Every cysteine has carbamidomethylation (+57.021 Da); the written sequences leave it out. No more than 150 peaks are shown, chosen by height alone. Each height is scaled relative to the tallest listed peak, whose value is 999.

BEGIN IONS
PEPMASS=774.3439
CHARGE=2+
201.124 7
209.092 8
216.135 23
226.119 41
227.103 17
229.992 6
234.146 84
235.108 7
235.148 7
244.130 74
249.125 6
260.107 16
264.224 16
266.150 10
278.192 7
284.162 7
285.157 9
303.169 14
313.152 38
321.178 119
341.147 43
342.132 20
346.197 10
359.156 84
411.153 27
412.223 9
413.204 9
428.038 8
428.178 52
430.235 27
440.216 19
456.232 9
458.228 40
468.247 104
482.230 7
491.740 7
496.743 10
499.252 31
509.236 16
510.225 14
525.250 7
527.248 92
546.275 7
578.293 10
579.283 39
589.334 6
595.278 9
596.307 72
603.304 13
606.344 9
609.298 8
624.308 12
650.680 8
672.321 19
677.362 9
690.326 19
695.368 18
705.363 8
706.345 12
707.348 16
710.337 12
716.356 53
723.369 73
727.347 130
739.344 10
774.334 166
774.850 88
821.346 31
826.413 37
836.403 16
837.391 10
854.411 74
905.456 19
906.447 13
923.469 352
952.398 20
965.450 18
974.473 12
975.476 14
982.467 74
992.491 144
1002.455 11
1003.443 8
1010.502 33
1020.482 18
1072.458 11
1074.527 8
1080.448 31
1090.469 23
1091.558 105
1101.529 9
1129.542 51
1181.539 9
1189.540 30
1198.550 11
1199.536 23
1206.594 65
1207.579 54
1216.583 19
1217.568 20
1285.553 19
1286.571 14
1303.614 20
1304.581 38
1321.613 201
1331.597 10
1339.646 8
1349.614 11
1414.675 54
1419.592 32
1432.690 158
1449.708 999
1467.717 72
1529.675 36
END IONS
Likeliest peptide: KDDVS[Phospho]PVMQFSSK (99%)
Mods: phosphorylation on S5 | Calculated monoisotopic mass: 1546.6739 Da | Intensity explained: 51% | Cleavages seen: 11 of 12 | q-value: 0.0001 | Measured neutral mass: 1546.673 Da | Order taken from the database: S12-K13
Identified fragments: 234.146 y2, 321.178 y3, 468.247 y4, 596.307 y5, 727.347 y6, 826.413 y7, 923.469 y8, 1090.469 y9, 1189.540 y10, 595.278 y10^2, 1419.592 y12, 244.130 b2, 359.156 b3, 458.228 b4, 821.346 b7, 952.398 b8, 1080.448 b9, 303.169 y3-18, 578.293 y5-18, 579.283 y5-17, 905.456 y8-18, 906.447 y8-17, 992.491 y9-98, 1072.458 y9-18, 1091.558 y10-98, 1206.594 y11-98, 1321.613 y12-98, 226.119 b2-18, 227.103 b2-17, 341.147 b3-18, 342.132 b3-17, 440.216 b4-18, 527.248 b5-98, 624.308 b6-98, 723.369 b7-98, 854.411 b8-98, 982.467 b9-98, 491.740 b9-98^2, 1129.542 b10-98, 1216.583 b11-98, 1303.614 b12-98, 216.135 a2, 430.235 a4, 235.108 FS internal, 260.107 MQ internal, 456.232 PVMQ internal, 235.148 y2 iso1

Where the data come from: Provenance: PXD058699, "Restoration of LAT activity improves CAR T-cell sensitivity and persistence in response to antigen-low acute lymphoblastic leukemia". The sample was obtained from Homo sapiens. The proteins had been digested by trypsin. The mass spectrometer was Q Exactive HF-X. Processing: isotope clusters collapsed and converted to charge 1; other peaks left as measured.